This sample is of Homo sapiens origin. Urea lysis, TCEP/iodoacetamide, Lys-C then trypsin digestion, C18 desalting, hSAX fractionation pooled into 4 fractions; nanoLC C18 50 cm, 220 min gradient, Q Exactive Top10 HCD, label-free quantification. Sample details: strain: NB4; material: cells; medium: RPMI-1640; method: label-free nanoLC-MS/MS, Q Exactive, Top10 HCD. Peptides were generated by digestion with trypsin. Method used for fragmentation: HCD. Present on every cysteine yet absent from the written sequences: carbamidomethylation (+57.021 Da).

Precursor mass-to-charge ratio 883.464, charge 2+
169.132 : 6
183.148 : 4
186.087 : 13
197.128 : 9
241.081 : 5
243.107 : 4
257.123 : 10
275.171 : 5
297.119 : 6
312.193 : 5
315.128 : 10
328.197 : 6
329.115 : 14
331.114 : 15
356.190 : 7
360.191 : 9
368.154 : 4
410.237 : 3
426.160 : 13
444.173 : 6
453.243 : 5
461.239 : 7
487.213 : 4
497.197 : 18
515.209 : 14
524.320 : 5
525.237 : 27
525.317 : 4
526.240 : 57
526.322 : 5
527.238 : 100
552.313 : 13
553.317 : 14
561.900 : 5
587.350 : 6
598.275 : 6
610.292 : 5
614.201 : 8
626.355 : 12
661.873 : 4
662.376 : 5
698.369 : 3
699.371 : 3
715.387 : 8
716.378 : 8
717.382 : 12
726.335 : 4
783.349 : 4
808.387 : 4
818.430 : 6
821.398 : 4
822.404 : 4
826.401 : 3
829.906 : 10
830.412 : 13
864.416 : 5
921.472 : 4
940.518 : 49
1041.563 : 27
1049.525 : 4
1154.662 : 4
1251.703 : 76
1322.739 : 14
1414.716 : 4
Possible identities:
1. EQGQ(deam)APITPQQGQALAK - 0.85
Calculated mass: 1764.9006 Da
Bond coverage: 6 of 16
Protein: Rho-related GTP-binding protein RhoG (RHOG, P84095)
Protein positions: 131-147
Order not shown by the fragments: E1-G3, P6-I7, P9-Q11, G12-K17
Ions assigned:
b2-NH3: 241.081
GQA internal: 257.123
b3-H2O: 297.119
PIT internal: 312.193
b3: 315.128
b4-H2O: 426.160
b4: 444.173
a5: 487.213
b5-H2O: 497.197
b5: 515.209
y6: 587.350
PQQGQA internal: 610.292
y12++: 626.355
y13++: 661.873
y13++ M+1: 662.376
y14-H2O++: 717.382
b8-H2O: 808.387
y9: 940.518
y10: 1041.563
y12: 1251.703
y13: 1322.739